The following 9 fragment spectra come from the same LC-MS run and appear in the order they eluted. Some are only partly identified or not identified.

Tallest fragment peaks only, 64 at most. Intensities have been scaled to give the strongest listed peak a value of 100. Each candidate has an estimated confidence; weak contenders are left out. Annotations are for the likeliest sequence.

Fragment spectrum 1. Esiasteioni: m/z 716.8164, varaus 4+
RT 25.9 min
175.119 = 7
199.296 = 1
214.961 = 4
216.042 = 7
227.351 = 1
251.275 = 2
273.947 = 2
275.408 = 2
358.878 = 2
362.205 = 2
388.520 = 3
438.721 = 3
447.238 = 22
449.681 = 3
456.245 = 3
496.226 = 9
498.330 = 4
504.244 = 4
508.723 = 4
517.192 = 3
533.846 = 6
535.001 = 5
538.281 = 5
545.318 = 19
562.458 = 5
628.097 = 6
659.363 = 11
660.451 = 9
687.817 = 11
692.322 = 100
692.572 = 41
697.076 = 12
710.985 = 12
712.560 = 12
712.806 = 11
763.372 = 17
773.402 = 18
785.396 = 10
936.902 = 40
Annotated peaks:
* 936.90 = b14++
* 447.24 = y7-H3PO4++
* 545.32 = b3
* 773.40 = b5
* 659.36 = b4
* 496.23 = y7++
* 175.12 = y1
* 216.04 = immonium Y(ph)
Hits:
1. [+229.1629]-SLDNNY[+79.9663]STPNERGDHNRT[+79.9663]LDR via the M+1 peak, about even, 50%
2. [+229.1629]-SLDNNY[+79.9663]ST[+79.9663]PNERGDHNRTLDR via the M+1 peak, less likely, 15%
3. [+229.1629]-SLDNNYST[+79.9663]PNERGDHNRT[+79.9663]LDR via the M+1 peak, less likely, 5%
4. [+229.1629]-SLDNNY[+79.9663]S[+79.9663]TPNERGDHNRTLDR via the M+1 peak, less likely, 5%
The peaks do not settle the modification site.
Neutral mass: 2863.236 Da (M+1 peak)

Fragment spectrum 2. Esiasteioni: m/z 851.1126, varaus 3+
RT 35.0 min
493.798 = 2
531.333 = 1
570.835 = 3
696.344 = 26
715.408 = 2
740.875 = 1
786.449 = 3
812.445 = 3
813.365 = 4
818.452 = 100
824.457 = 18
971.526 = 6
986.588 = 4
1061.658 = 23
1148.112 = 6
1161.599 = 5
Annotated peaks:
* 971.53 = y10
* 986.59 = b6
* 570.84 = b8++
* 786.45 = y8
* 493.80 = b6++
* 715.41 = y7
* 740.88 = b10++
Hits:
1. [+229.1629]-K[+229.1629]NGNGGPGPY[+79.9663]VGQAGTATLPR via the M+1 peak, highly likely, 90%
Calculated monoisotopic mass: 2549.3157 Da
Explained intensity: 10%
Species: Homo sapiens
Neutral mass: 2550.316 Da (M+1 peak)

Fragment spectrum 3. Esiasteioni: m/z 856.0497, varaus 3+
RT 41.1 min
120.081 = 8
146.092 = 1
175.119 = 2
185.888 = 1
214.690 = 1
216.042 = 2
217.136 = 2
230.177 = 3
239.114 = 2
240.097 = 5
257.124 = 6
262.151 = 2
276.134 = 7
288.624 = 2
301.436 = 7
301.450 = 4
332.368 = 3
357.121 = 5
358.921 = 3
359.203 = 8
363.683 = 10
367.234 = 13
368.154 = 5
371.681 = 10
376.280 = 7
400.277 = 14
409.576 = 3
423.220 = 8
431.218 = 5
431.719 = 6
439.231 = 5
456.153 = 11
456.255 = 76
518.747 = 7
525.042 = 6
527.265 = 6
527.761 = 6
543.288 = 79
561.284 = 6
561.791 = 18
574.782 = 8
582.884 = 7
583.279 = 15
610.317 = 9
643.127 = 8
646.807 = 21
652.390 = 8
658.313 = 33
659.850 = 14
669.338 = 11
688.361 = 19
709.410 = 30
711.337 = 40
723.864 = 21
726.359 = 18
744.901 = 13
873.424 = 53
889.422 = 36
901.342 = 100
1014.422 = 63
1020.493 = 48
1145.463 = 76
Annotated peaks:
* 901.34 = y7
* 543.29 = y5
* 456.26 = y4
* 1014.42 = y8
* 873.42 = b6
* 1020.49 = b7
* 658.31 = y6
* 726.36 = b5
* 367.23 = b1
* 669.34 = b4
* 363.68 = b5++
* 120.08 = immonium F
* 574.78 = b8++
* 359.20 = y3
* 276.13 = int(FQ)
* 257.12 = int(QQ)
* 439.23 = y4-NH3
* 357.12 = int(IY[+79.9663])
* 175.12 = y1
* 216.04 = immonium Y(ph)
* 262.15 = y2
Hits:
1. [+229.1629]-HGMNGFFQQQM[+15.9949]IY[+79.9663]DSPPSR via the M+1 peak, highly likely, 85%
2. [+229.1629]-HGM[+15.9949]NGFFQQQMIY[+79.9663]DSPPSR via the M+1 peak, less likely, 10%
The peaks do not settle the modification site.
Calculated monoisotopic mass: 2564.1181 Da
Explained intensity: 54%
Species: Homo sapiens
Neutral mass: 2565.127 Da (M+1 peak)

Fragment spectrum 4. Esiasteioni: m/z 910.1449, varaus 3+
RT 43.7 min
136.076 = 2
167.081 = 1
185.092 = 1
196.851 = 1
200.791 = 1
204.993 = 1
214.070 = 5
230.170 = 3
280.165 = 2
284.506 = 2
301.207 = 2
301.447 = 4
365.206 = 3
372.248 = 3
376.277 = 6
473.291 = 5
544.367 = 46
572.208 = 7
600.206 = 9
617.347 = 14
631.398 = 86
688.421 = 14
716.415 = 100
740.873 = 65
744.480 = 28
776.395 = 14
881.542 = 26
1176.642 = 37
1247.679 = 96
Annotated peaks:
* 716.42 = b6
* 1247.68 = b11
* 631.40 = y4
* 740.87 = y11++
* 544.37 = y3
* 1176.64 = b10
* 744.48 = y5
* 881.54 = y6
* 688.42 = a6
* 776.40 = y12++
* 617.35 = b5
* 600.21 = int(PSTY[+79.9663]A)
* 376.28 = y1
* 473.29 = b3
* 230.17 = whole tag
* 372.25 = b2
* 301.21 = b1
* 136.08 = immonium Y
* 185.09 = int(PS)
* 167.08 = int(PS-H2O)
Hits:
1. [+229.1629]-AATSGVPSIYAPSTY[+79.9663]AHLSPAK[+229.1629] via the M+1 peak, highly likely, 90%
Calculated monoisotopic mass: 2726.4086 Da
Explained intensity: 95%
Species: Homo sapiens
Neutral mass: 2727.413 Da (M+1 peak)

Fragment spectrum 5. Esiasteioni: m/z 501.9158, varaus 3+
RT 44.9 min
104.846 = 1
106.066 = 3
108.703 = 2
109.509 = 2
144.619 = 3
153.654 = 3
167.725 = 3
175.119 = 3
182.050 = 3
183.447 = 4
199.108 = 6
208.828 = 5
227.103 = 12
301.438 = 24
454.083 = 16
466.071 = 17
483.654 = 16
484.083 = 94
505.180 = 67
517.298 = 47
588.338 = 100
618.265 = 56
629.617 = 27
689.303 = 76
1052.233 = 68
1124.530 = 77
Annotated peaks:
* 588.34 = b3
* 689.30 = y5
* 505.18 = y3
* 618.27 = y4
* 517.30 = b2
* 227.10 = int(PE)
* 199.11 = int(PE-CO)
* 175.12 = y1
Hits:
1. [+229.1629]-WTAPEAISY[+79.9663]R via the M+1 peak, more likely than not, 70%
Neutral mass: 1502.726 Da (M+1 peak)

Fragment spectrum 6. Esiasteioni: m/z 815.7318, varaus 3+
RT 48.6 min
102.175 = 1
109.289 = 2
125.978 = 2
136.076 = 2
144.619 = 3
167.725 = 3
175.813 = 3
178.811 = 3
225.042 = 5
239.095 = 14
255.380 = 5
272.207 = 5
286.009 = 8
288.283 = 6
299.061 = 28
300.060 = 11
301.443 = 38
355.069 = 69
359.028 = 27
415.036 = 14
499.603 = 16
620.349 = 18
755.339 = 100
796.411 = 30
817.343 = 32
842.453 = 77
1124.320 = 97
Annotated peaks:
* 755.34 = b4
* 842.45 = y7
* 796.41 = y15++
* 136.08 = immonium Y
Hits:
1. [+229.1629]-Y[+79.9663]APNPGGGSYSLQPSPC[+57.0215]LLR via the M+2 peak, about even, 40%
Neutral mass: 2444.174 Da (M+2 peak)

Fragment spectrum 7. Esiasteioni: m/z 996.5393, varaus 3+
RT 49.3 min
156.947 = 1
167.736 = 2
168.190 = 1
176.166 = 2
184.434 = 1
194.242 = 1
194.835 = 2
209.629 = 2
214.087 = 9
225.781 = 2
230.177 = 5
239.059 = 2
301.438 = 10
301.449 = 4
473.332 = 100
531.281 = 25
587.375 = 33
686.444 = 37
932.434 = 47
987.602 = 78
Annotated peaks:
* 473.33 = y2
* 987.60 = y7
* 932.43 = b6
* 686.44 = y4
* 587.38 = y3
* 531.28 = b2
Hits:
1. [+229.1629]-WDTGENPIY[+79.9663]K[+229.1629]SAVTTVVNPK[+229.1629] via the M+1 peak, about even, 60%
2. [+229.1629]-WDTGENPIYK[+229.1629]S[+79.9663]AVTTVVNPK[+229.1629] via the M+1 peak, less likely, 20%
The peaks do not settle the modification site.
Species: Homo sapiens
Neutral mass: 2986.596 Da (M+1 peak)

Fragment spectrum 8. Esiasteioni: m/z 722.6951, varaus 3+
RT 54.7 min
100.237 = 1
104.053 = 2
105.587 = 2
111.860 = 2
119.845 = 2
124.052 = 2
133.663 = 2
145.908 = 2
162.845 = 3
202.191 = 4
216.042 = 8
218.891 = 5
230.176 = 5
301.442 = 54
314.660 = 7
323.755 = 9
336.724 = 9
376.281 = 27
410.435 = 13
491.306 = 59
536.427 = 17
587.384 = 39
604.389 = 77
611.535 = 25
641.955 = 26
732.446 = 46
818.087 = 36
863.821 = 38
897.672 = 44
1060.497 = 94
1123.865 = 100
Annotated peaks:
* 1060.50 = b6
* 604.39 = y3
* 491.31 = y2
* 732.45 = y5
* 587.38 = b3
* 376.28 = y1
* 216.04 = immonium Y(ph)
* 104.05 = immonium M
Hits:
1. [+229.1629]-MIITEY[+79.9663]MENGALDK[+229.1629], more likely than not, 75%
Neutral mass: 2165.063 Da

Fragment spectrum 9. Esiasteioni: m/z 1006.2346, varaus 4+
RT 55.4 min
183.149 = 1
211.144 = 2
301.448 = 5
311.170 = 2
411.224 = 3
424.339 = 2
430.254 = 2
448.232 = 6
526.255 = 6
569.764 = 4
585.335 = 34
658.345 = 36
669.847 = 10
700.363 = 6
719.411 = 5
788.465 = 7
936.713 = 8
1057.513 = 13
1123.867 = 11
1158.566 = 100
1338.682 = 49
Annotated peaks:
* 1158.57 = b10
* 1338.68 = y12
* 658.35 = b4
* 585.34 = y5
* 1057.51 = y9
* 669.85 = y12++
* 700.36 = y6
* 411.22 = int(PLAE)
* 430.25 = b2
* 311.17 = int(PVN)
* 211.14 = int(PL)
* 183.15 = int(PL-CO)
Hits:
1. [+229.1629]-AEPMPSASSAPPASSLY[+79.9663]SSPVNSSAPLAEDIDPELAR via the M+1 peak, less likely, 30%
2. [+229.1629]-AEPMPSASSAPPASSLYSS[+79.9663]PVNSSAPLAEDIDPELAR via the M+1 peak, less likely, 15%
The peaks do not settle the modification site.
Neutral mass: 4020.909 Da (M+1 peak)

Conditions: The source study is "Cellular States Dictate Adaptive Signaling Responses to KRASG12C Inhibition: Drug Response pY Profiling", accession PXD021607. This one is from Homo sapiens. The study asks how KRAS G12C mutant lung cancer cell lines adapt their signaling after short-term treatment with the covalent KRAS G12C inhibitor ARS-1620. Phosphotyrosine peptides from untreated and treated cell lines were enriched, TMT-multiplexed and profiled to compare signaling between epithelial and mesenchymal subtypes. Protein digestion was performed with trypsin. The peptides were measured on Q Exactive.